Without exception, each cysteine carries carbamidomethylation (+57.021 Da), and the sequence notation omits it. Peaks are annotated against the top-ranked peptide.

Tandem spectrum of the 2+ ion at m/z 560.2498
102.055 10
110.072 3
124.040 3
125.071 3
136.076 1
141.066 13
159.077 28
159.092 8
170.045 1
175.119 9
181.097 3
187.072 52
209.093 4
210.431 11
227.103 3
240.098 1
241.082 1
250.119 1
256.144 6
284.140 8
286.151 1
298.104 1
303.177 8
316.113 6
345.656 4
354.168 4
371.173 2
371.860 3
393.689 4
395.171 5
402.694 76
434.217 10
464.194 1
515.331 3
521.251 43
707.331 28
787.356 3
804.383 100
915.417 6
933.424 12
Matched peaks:
ion	m/z
y1 +R	175.12
y2 +Q	303.18
y3 +M	434.22
y4 +S	521.25
y5 +W	707.33
y5++	354.17
y6 +P	804.38
y6++	402.69
y7 +E	933.42
b2 +GE	187.07
b3 +E	316.11
y2-NH3	286.15
y5-NH3++	345.66
y6-NH3	787.36
y6-H2O++	393.69
y7-H2O	915.42
b3-H2O	298.10
a2	159.08
int. EP-H2O	209.09
int. EP	227.10
int. PW-CO	256.14
int. PW	284.14
int. PWS	371.17
Imm-E	102.06
Imm-W	159.09
Peptide call: GEEPWSMQR (0.99)
Elemental formula: C47H70N14O16S
Calculated monoisotopic mass: 1118.4815 Da
Mass error: +3.2 ppm
Share of listed intensity explained: 89%
Backbone bonds with an ion: 7 of 8
Protein's organism: Homo sapiens
Observed mass: 1118.485 Da
Stretches of unproven order: G1-E2

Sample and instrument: Biological source: Homo sapiens. Deep site-specific mapping of SUMO2/3 acceptor lysines in human U2OS cells using a lysine-deficient (K0) SUMO enrichment strategy, with analysis of co-modification by phosphorylation and other PTMs. Replicate preparations in several series were analysed both unfractionated and as peptide fractions. The sample: strain: U2OS; material: cells; method: Q Exactive HF; fraction: F1. Digest: trypsin. Fragmented using HCD.